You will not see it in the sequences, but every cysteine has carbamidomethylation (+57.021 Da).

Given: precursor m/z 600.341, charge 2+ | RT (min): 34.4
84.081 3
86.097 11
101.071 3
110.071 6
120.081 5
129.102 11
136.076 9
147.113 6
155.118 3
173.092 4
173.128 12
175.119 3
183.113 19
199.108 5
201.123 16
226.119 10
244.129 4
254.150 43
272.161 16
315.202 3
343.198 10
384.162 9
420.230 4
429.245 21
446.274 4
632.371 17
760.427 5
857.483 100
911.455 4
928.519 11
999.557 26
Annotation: 175.119 [y1], 999.557 [y9], 201.123 [b2], 760.427 [b7], 857.483 [b8], 928.519 [b9], 183.113 [b2-18], 173.128 [a2], 86.097 [imm(L/I)], 136.076 [imm(Y)]
Matches:
1. TVIYVPSPAPR (prob. 35%)
2. anything else (prob. 65%)
Measured neutral mass: 1198.667 Da

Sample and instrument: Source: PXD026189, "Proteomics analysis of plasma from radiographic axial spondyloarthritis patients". The biological source of the sample is Homo sapiens. Experimental condition: material: depleted plasma; treatment: adalimumab; clinical group: axial spondyloarthritis, non-responder. The enzyme used for digestion was trypsin. The data come from Q Exactive HF.